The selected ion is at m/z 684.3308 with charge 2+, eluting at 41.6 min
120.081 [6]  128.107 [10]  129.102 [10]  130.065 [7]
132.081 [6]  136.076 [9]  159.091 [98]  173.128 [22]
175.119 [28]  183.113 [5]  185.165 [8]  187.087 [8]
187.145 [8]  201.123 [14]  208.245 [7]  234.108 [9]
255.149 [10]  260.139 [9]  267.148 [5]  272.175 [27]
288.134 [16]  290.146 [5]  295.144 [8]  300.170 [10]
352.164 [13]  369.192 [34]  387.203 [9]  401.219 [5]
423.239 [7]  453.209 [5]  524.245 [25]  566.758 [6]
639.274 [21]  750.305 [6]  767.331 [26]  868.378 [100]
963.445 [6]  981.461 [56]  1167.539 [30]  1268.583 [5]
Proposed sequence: VTWLTQDAYDR
How sure: almost certain
Next best: none close
Calculated monoisotopic mass: 1366.6517 Da
Matched intensity: 82%
Bond coverage: 10 of 10
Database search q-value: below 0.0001
From protein: Transcription elongation factor GreA (greA, A0A9R0P5M4)
Location: 9-19
Taxon: Amycolatopsis mediterranei
Precursor neutral mass: 1366.647 Da
Labelled peaks:
175.119,y1
290.146,y2
453.209,y3
524.245,y4
639.274,y5
767.331,y6
868.378,y7
981.461,y8
1167.539,y9
1268.583,y10
201.123,b2
387.203,b3
750.305,y6-NH3
963.445,y8-H2O
183.113,b2-H2O
369.192,b3-H2O
173.128,a2
260.139,int TW-CO
272.175,int WL-CO
288.134,int TW
300.170,int WL
401.219,int TWL
136.076,Y immonium
159.091,W immonium

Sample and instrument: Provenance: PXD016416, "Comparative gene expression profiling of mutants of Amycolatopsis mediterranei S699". The material is from Amycolatopsis mediterranei S699. Experimental condition: material: cells. Digestion was done with trypsin. Spectra from Q Exactive.